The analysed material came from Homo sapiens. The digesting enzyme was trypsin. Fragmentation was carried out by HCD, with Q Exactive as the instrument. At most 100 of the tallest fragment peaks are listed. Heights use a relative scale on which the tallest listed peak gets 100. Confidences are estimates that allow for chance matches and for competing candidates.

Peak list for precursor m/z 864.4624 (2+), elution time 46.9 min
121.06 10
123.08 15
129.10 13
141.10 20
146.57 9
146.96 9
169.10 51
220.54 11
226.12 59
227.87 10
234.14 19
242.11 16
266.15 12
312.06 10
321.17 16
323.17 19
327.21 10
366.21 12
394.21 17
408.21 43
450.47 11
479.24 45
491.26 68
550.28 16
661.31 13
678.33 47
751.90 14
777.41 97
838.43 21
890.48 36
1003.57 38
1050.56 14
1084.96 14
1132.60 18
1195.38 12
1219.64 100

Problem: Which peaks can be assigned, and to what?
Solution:
- 234.14: y_2+ +SK
- 321.17: y_3+ +S
- 408.21: y_4+ +S
- 479.24: y_5+ +A
- 550.28: y_6+ +A
- 678.33: y_7+ +Q
- 777.41: y_8+ +V
- 890.48: y_9+ +I
- 1003.57: y_10+ +L
- 1132.60: y_11+ +E
- 1219.64: y_12+ +S
- 751.90: y_15++ +PSV
- 169.10: b_2+ +PA
- 226.12: b_3+ +G
- 323.17: b_4+ +P
- 838.43: b_9+
- 129.10: y_1-H2O+
- 661.31: y_7-NH3+
- 491.26: b_6-H2O+
- 141.10: a_2+
- 242.11: internal GPS

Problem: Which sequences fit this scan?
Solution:
  PAGPSVSELIVQAASSSK (confidence 0.99)

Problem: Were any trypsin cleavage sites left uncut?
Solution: None.

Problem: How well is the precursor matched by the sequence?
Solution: Against the calculated m/z of 864.4623, the error is +0.1 ppm.

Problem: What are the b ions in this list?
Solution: b2, b3, b4 and b9.

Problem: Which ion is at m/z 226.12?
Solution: m/z 226.12 is identified as b_3+, representing the first 3 residues (PAG), charge 1+.